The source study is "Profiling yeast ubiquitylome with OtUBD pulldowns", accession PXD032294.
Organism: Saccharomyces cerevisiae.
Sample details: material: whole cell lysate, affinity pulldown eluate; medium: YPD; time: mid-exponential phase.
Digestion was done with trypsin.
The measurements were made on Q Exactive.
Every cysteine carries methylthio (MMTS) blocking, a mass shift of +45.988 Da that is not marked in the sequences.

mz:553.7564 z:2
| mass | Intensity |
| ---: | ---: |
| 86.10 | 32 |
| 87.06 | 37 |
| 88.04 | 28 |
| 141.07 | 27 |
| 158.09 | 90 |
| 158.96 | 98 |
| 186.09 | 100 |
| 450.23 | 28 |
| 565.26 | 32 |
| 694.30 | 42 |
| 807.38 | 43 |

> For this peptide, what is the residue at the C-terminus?
Arginine [R].

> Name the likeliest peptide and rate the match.
NANIEDSSTR - 0.99

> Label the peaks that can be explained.
450.23 y4 | 565.26 y5 | 694.30 y6 | 807.38 y7 | 186.09 b2 | 87.06 a1 | 158.09 a2 | 86.10 imm. L/I | 88.04 imm. D

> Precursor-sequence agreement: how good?
Since the calculated m/z is 553.7573, the error works out to -1.6 ppm.